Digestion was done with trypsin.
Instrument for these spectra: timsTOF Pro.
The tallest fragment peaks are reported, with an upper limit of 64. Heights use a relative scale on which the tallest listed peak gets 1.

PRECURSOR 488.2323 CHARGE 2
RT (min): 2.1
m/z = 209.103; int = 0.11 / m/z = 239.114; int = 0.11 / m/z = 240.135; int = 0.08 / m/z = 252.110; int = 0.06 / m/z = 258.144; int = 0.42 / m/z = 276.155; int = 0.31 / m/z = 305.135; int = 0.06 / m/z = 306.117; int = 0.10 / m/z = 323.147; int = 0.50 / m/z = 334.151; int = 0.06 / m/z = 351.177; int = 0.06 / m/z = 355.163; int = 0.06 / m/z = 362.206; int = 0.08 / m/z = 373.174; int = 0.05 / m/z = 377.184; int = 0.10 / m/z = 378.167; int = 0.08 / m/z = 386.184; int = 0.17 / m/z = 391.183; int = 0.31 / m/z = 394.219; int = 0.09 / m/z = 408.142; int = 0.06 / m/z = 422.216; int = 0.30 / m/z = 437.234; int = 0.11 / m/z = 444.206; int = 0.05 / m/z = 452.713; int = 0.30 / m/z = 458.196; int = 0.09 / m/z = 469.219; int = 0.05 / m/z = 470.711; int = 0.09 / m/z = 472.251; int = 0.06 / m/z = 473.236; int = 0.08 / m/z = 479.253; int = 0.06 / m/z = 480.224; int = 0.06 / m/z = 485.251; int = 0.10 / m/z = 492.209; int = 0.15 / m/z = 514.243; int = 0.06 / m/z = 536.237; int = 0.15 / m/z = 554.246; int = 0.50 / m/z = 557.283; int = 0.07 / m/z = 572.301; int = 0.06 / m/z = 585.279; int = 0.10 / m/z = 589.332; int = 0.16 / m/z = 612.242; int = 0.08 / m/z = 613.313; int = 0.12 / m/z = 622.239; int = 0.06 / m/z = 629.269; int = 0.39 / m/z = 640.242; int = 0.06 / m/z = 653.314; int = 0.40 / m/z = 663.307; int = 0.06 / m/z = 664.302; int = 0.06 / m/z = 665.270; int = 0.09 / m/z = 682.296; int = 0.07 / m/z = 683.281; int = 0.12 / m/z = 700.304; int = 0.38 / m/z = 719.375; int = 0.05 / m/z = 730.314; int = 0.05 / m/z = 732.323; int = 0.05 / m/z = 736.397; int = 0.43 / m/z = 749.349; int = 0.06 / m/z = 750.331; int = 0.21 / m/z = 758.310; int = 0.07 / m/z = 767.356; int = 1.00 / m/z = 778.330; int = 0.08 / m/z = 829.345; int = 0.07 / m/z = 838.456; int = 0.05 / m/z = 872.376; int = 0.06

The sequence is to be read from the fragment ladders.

Precursor record: m/z 488.2323 | charge 2+ | neutral mass 974.450 Da.

y series, reading in from the C-terminus, initial value water plus a proton (19.018):
y2 276.155: +257.137 = a gap that may be E + K, or R + T (this step gives no order)
y3 391.183: +115.028 = D
y4 554.246: +163.063 = Y
y5 653.314: +99.068 = V
y6 767.356: +114.042 = N
End of the y ladder to MH+: 208.10 = a gap that may be A + H (this step gives no order)

b fragments, read from the N-terminus, starting with one proton (1.007):
b2 209.103: +208.096 = a gap that may be A + H (this step gives no order)
b3 323.147: +114.044 = N
b4 422.216: +99.069 = V
b5 585.279: +163.063 = Y
b6 700.304: +115.025 = D
b7 829.345: +129.041 = E
Interval from the last b ion to the full peptide (MH+ less H2O): 128.10 = K

Combined: [gap 208.096]NVYDEK. These steps give only the mass of each gap.

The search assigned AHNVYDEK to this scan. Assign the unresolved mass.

AH accounts for the 208.096 gap (calc. 208.096).
Calculated mass 974.446 Da; observed 974.450 Da.

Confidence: 99%
Fragment annotation:
mz,ion
209.103,b2
252.110,int(HN)
258.144,y2-H2O
276.155,y2
305.135,b3-H2O
306.117,b3-NH3
323.147,b3
351.177,int(HNV)
373.174,y3-H2O
377.184,int(NVY)
378.167,int(VYD)
391.183,y3
394.219,a4
408.142,int(YDE)
422.216,b4
452.713,y7²⁺
492.209,int(NVYD)
514.243,int(HNVY)
536.237,y4-H2O
554.246,y4
557.283,a5
585.279,b5
653.314,y5
682.296,b6-H2O
683.281,b6-NH3
700.304,b6
749.349,y6-H2O
750.331,y6-NH3
767.356,y6
829.345,b7
Looks chimeric with: THFVQSQK, charge 2, m/z 487.76; its peaks: b2 239.114, y3 362.206, b3 386.184, b4 485.251, y5 589.332, b5 613.313, y6 736.397